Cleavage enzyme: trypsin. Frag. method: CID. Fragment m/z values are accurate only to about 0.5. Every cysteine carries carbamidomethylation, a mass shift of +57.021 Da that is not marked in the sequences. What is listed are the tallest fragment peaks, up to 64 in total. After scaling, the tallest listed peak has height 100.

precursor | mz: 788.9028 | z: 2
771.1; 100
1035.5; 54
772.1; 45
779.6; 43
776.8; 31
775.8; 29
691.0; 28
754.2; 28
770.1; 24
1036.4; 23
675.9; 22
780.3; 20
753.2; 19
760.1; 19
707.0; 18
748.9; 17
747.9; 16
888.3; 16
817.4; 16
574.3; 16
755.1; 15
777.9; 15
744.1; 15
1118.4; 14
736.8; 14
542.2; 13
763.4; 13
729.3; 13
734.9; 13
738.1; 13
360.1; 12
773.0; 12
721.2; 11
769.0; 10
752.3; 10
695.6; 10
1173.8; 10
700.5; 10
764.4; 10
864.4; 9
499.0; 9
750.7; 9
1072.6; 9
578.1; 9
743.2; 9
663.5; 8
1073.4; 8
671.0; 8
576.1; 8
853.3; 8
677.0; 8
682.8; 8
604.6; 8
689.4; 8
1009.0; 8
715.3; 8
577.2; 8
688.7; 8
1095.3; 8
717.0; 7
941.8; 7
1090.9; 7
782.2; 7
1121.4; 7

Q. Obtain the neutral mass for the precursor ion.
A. M = (m/z − 1.00728) × 2 = 1575.791 Da.

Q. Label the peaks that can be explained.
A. 360.1 (y3 +ANR); 574.3 (y5 +DV); 817.4 (y7 +DQ); 888.3 (y8 +A); 1035.5 (y9 +F); 675.9 (y12^2+ +DTV); 542.2 (b5); 689.4 (b6 +F); 1118.4 (b10); 779.6 (parent-H2O^2+); 1036.4 (y9 M+1)

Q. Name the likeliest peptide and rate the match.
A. LLDTVFADQDVANR (0.99)

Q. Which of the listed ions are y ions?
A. y3, y5, y7, y8, y9 and y12.

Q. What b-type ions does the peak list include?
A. b5, b6 and b10.

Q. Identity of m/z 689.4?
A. m/z 689.4 is assigned as b6, that is, the first 6 residues (LLDTVF), charge 1+.

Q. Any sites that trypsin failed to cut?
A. Missed cleavages: none.